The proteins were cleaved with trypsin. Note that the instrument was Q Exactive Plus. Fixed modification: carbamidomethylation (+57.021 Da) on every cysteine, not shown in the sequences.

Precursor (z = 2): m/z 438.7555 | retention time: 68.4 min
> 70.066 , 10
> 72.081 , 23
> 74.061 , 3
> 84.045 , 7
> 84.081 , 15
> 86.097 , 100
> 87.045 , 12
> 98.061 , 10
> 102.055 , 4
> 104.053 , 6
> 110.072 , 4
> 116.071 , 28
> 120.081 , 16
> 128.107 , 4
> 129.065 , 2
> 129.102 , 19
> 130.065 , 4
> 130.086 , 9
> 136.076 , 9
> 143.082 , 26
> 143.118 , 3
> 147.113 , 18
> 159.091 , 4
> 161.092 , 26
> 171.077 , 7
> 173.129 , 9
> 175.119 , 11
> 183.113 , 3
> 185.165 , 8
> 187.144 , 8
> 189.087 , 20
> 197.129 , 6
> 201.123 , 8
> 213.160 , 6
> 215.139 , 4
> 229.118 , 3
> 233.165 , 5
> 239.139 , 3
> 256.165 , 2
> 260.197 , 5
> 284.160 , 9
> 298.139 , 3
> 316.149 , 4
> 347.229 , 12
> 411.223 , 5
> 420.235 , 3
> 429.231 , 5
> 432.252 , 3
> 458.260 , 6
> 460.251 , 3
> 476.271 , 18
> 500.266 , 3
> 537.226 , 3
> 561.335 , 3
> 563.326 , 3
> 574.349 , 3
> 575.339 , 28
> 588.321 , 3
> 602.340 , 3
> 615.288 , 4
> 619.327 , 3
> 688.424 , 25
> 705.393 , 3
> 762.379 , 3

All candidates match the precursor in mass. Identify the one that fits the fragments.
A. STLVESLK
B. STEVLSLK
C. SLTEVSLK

A. Match counts for b and y ions: 7 for A, 5 for B and 5 for C.

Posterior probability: 0.99
Peak assignments:
y1	147.11
y2	260.20
y3	347.23
y4	476.27
y5	575.34
y6	688.42
b2	189.09
y1-H2O	129.10
y1-NH3	130.09
y4-H2O	458.26
b2-H2O	171.08
b3-H2O	284.16
a2	161.09
int. SL-CO	173.13
int. SL-H2O	183.11
int. LV-CO	185.17
int. TL-CO	187.14
int. TL-H2O	197.13
int. SL	201.12
int. LV	213.16
int. TL	215.14
int. VE	229.12
int. VES-H2O	298.14
int. VES	316.15
int. LVES	429.23
imm. V	72.08
imm. T	74.06
imm. E-H2O	84.05
imm. K-NH3	84.08
imm. L/I	86.10
imm. E	102.06